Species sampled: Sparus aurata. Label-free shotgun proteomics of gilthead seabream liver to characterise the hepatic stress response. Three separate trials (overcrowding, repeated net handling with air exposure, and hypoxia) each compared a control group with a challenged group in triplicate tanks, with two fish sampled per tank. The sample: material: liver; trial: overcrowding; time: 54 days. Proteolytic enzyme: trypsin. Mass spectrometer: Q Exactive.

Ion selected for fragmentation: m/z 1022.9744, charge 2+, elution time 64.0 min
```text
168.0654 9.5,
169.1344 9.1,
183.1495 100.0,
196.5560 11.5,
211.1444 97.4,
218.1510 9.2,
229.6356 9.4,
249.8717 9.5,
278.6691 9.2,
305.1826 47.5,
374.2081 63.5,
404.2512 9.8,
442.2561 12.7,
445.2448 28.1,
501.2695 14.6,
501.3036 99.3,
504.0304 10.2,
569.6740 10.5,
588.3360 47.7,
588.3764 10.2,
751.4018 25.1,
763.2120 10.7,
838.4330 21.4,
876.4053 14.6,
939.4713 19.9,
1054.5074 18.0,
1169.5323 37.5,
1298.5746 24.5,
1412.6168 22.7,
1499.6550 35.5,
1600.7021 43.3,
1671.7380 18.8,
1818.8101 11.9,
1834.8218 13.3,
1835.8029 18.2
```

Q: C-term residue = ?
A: Lysine, i.e. K.

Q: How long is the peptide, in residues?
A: A total of 19 residues.

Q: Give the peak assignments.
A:
| m/z | ion |
|---|---|
| 218.1510 | y(2)+ |
| 305.1826 | y(3)+ |
| 404.2512 | y(4)+ |
| 501.3036 | y(5)+ |
| 588.3360 | y(6)+ |
| 751.4018 | y(7)+ |
| 838.4330 | y(8)+ |
| 939.4713 | y(9)+ |
| 1054.5074 | y(10)+ |
| 1169.5323 | y(11)+ |
| 1298.5746 | y(12)+ |
| 1412.6168 | y(13)+ |
| 1499.6550 | y(14)+ |
| 1600.7021 | y(15)+ |
| 1671.7380 | y(16)+ |
| 211.1444 | b(2)+ |
| 374.2081 | b(3)+ |
| 445.2448 | b(4)+ |
| 876.4053 | b(8)+ |
| 183.1495 | a(2)+ |

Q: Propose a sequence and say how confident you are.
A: PLYATSNEDDTSYSPVSAK
Estimated confidence: 0.99
Other candidates: none in contention

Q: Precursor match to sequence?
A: theoretical_mz=1022.9709; error=+3.4 ppm.